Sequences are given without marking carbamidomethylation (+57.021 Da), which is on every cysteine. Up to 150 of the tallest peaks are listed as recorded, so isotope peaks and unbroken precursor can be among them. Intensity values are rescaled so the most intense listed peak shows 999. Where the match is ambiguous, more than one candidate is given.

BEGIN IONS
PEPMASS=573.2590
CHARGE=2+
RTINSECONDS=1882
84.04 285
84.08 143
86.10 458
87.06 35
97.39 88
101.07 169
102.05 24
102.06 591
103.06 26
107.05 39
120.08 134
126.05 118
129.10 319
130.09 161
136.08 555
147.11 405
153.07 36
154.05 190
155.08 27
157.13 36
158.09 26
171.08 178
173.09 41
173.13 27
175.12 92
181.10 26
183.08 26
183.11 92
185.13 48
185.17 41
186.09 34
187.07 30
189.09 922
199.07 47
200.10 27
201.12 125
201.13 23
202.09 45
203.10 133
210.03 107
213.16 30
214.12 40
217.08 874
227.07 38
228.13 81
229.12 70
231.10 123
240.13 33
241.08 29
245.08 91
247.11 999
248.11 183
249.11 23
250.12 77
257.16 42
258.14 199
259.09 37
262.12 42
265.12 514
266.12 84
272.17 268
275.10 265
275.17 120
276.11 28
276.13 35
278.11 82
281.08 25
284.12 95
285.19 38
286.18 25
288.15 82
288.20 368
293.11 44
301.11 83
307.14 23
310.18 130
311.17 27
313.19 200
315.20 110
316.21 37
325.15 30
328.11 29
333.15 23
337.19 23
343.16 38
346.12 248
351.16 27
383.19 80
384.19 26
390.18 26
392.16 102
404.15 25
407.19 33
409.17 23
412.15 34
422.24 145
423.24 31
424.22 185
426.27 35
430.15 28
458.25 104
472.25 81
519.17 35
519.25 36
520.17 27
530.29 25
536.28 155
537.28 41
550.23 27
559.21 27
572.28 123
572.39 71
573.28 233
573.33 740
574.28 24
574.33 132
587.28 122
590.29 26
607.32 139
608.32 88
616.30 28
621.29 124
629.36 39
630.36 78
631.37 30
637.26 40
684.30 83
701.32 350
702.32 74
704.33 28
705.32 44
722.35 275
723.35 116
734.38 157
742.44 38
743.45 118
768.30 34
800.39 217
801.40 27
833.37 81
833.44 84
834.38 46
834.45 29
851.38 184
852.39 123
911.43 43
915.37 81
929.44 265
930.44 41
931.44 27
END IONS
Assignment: SEEVNYNYK - 0.99
Mods: none
Elemental formula: C50H72N12O19
Theoretical neutral mass: 1144.5037 Da
Mass error: -0.2 ppm
Cleavages seen: 7 of 8
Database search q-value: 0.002
From protein: Peptidase S1 domain-containing protein (PLOB_00020214, A0ABN8RFY5)
Position in protein: 1055-1063
Taxon: Porites lobata
Peptide ends: one end was not made by the enzyme
Stretches of unproven order: S1-E2
What each peak is:
imm. E-H2O: 84.04
imm. K-NH3: 84.08
imm. N: 87.06
imm. E: 102.06
imm. E isotope: 103.06
y1-H2O: 129.10
y1-NH3: 130.09
imm. Y: 136.08
y1: 147.11
a2: 189.09
b2-H2O: 199.07
b2: 217.08
y2: 310.18
EVN-H2O internal: 325.15
b3-H2O: 328.11
EVN internal: 343.16
b3: 346.12
y5 2+: 351.16
NYN internal: 392.16
y3-NH3: 407.19
y3: 424.22
y4: 587.28
y5-NH3: 684.30
y5: 701.32
y5 isotope: 702.32
y6: 800.39
y6 isotope: 801.40
y7-H2O: 911.43
y7: 929.44
y7 isotope: 930.44
y7 2nd isotope: 931.44

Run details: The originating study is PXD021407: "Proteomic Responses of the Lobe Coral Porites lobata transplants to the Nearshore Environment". Species sampled: Porites lobata. The sample: material: coral fragment; extract: host S9 post-mitochondrial protein fraction, tryptic digest. Protein digestion was performed with trypsin. MS/MS on Q Exactive, fragmentation by HCD.